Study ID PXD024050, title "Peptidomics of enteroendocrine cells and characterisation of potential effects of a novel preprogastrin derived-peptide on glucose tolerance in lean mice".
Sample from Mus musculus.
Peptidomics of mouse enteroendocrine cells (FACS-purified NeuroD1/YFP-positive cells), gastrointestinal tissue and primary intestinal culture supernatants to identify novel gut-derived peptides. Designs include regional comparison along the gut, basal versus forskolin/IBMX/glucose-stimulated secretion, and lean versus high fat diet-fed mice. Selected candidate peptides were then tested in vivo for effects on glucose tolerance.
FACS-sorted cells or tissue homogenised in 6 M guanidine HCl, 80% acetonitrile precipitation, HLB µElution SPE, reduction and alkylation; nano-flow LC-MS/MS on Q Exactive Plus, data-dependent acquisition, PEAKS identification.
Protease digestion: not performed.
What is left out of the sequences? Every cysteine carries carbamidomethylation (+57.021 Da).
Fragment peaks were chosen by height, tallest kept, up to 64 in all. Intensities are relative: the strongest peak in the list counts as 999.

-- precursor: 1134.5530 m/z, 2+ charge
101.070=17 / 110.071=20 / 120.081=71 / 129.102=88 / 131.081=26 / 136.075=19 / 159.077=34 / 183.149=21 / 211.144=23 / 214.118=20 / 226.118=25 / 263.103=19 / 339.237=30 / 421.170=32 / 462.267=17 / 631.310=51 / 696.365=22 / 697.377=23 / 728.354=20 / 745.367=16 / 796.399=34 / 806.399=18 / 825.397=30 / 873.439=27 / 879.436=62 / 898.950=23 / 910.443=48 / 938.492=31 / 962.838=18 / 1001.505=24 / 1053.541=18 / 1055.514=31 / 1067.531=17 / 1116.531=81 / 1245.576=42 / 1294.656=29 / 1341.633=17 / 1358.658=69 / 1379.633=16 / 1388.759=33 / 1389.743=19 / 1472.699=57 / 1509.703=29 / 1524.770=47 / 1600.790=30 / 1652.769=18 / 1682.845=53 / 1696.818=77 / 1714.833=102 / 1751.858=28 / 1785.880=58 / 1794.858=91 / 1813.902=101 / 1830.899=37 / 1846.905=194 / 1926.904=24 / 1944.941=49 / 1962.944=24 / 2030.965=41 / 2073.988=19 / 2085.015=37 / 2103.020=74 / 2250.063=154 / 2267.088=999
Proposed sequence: SAFDPLKNQDEINKNVMSAF (99%)
Formula: C99H154N26O33S
Calculated monoisotopic mass: 2267.0892 Da
Precursor mass error: +1.0 ppm
Matched intensity: 36%
Bond coverage: 16 of 19
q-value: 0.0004
Neutral mass: 2267.091 Da
Residues the ladder does not order: S1-A2, P5-L6, S18-A19
Peak identities: b15+ at 1714.833, b16+ at 1813.902, b10+ at 1116.531, b15-H2O+ at 1696.818, b19+ at 2103.020, imm. F at 120.081, b12+ at 1358.658, b13+ at 1472.699, b6+ at 631.310, b17+ at 1944.941, y8+ at 910.443, b11+ at 1245.576, y16-NH3+ at 1830.899, b19-H2O+ at 2085.015, b2+ at 159.077, y7+ at 796.399, b4+ at 421.170, y18++ at 1055.514, internal-PLK at 339.237, b14+ at 1600.790, y13+ at 1509.703, b8+ at 873.439, a2+ at 131.081, y17+ at 1962.944, b9+ at 1001.505, b16-NH3++ at 898.950, internal-PLKNQD at 696.365, b12-NH3+ at 1341.633, imm. Q at 101.070